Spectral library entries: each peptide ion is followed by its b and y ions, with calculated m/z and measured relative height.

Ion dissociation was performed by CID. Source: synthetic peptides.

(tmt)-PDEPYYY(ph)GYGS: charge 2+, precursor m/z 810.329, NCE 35
326.135, 65 y3;
327.223, 32 b1;
383.156, 113 y4;
442.250, 65 b2;
571.292, 177 b3;
626.186, 129 y5;
668.345, 97 b4;
789.249, 581 y6;
831.409, 161 b5;
952.312, 32 y7;
994.472, 258 b6;
1049.365, 177 y8;
1237.502, 435 b7;
1293.435, 65 y10;
1294.523, 1000 b8;
1457.586, 145 b9

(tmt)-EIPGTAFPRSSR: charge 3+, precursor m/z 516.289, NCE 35
175.119, 80 y1;
262.151, 30 y2;
301.672, 130 y5(2+);
349.183, 70 y3;
359.213, 250 b1;
375.206, 80 y6(2+);
410.725, 70 y7(2+);
461.249, 30 y8(2+);
472.297, 350 b2;
489.759, 280 y9(2+);
505.284, 170 y4;
538.286, 540 y10(2+);
569.350, 50 b3;
594.828, 1000 y11(2+);
599.843, 70 b9(2+);
602.337, 150 y5;
626.371, 130 b4;
643.359, 70 b10(2+);
686.875, 450 b11(2+);
727.419, 120 b5;
749.405, 60 y6;
798.456, 330 b6;
820.442, 10 y7;
921.490, 10 y8;
945.524, 60 b7;
1075.564, 20 y10

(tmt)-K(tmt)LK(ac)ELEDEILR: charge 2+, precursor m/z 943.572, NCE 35
288.203, 10 y2;
401.287, 130 y3;
530.330, 770 y4;
556.876, 60 b5(2+);
587.428, 270 b1;
621.397, 90 b6(2+);
645.357, 260 y5;
678.911, 400 b7(2+);
700.512, 100 b2;
743.432, 750 b8(2+);
774.399, 50 y6;
799.974, 180 b9(2+);
856.516, 150 b10(2+);
870.618, 170 b3;
887.483, 320 y7;
999.660, 340 b4;
1016.526, 110 y8;
1112.744, 100 b5;
1186.631, 170 y9;
1241.787, 280 b6;
1299.715, 280 y10;
1356.814, 1000 b7;
1485.856, 150 b8;
1598.941, 70 b9;
1712.025, 170 b10

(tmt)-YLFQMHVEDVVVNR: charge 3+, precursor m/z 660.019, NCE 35
289.162, 20 y2;
388.230, 80 y3;
393.234, 30 b1;
487.299, 160 y4;
506.318, 150 b2;
525.276, 1000 b6(2+);
533.786, 270 y9(2+);
574.810, 470 b7(2+);
586.367, 400 y5;
599.306, 70 y10(2+);
639.331, 270 b8(2+);
653.386, 70 b3;
696.845, 620 b9(2+);
701.394, 290 y6;
746.379, 260 b10(2+);
781.445, 460 b4;
793.411, 30 y13(2+);
795.913, 160 b11(2+);
830.437, 900 y7;
845.447, 50 b12(2+);
902.469, 60 b13(2+);
912.485, 960 b5;
929.505, 590 y8;
1049.544, 30 b6;
1066.564, 110 y9;
1197.604, 20 y10

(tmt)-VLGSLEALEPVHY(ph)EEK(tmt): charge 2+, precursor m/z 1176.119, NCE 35
329.239, 10 b1;
376.276, 50 y1;
442.323, 70 b2;
499.344, 60 b3;
505.318, 50 y2;
586.376, 110 b4;
634.361, 60 y3;
699.460, 130 b5;
737.927, 10 b12(2+);
762.371, 20 y10(2+);
828.503, 380 b6;
859.442, 20 b13(2+);
877.391, 120 y4;
883.434, 20 y12(2+);
899.540, 390 b7;
926.950, 20 y13(2+);
955.461, 60 y14(2+);
988.484, 30 b15(2+);
1012.003, 110 y15(2+);
1012.624, 510 b8;
1014.450, 200 y5;
1113.518, 470 y6;
1141.667, 1000 b9;
1210.571, 850 y7;
1238.719, 40 b10;
1337.788, 110 b11;
1339.613, 60 y8;
1452.697, 120 y9;
1474.847, 70 b12;
1523.734, 210 y10;
1652.777, 30 y11;
1717.876, 20 b13;
1765.861, 30 y12;
1846.919, 40 b14;
1852.893, 20 y13;
1909.915, 50 y14;
1975.962, 60 b15

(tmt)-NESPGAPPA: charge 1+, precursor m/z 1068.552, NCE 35
344.213, 10 b1;
473.256, 50 b2;
509.272, 30 y6;
560.288, 140 b3;
714.362, 100 b5;
785.399, 1000 b6;
882.452, 50 b7;
979.505, 20 b8

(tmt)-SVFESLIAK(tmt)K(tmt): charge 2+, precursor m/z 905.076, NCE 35
317.202, 150 b1;
376.276, 270 y1;
416.271, 270 b2;
515.873, 20 y5(2+);
559.389, 160 y6(2+);
563.339, 240 b3;
623.910, 40 y7(2+);
692.382, 580 b4;
697.445, 130 y8(2+);
717.442, 310 b9(2+);
733.534, 550 y2;
746.979, 190 y9(2+);
779.414, 410 b5;
804.571, 1000 y3;
892.498, 380 b6;
917.655, 510 y4;
1005.582, 630 b7;
1030.739, 240 y5;
1076.619, 330 b8;
1117.771, 650 y6;
1246.813, 280 y7;
1393.882, 420 y8;
1433.877, 250 b9;
1492.950, 140 y9

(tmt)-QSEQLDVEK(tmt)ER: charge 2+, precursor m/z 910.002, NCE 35
358.229, 100 b1;
445.261, 70 b2;
574.303, 200 b3;
623.354, 50 y8(2+);
661.419, 300 y3;
702.362, 130 b4;
731.391, 100 y10(2+);
758.425, 40 b9(2+);
790.462, 90 y4;
815.446, 140 b5;
822.946, 260 b10(2+);
889.530, 1000 y5;
930.473, 950 b6;
1004.557, 170 y6;
1029.541, 70 b7;
1117.641, 100 y7;
1158.584, 190 b8;
1245.700, 130 y8;
1374.743, 40 y9;
1461.775, 190 y10;
1515.842, 20 b9;
1644.885, 200 b10

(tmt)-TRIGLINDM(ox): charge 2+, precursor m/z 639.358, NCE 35
442.300, 34 b6(2+);
499.321, 103 b7(2+);
508.207, 103 y4;
556.835, 1000 b8(2+);
621.291, 69 y5;
883.593, 69 b6

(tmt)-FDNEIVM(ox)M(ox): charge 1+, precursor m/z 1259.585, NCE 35
377.239, 10 b1;
492.266, 230 b2;
606.308, 60 b3;
735.351, 410 b4;
768.327, 10 y6;
848.435, 740 b5;
947.504, 1000 b6;
1094.539, 550 b7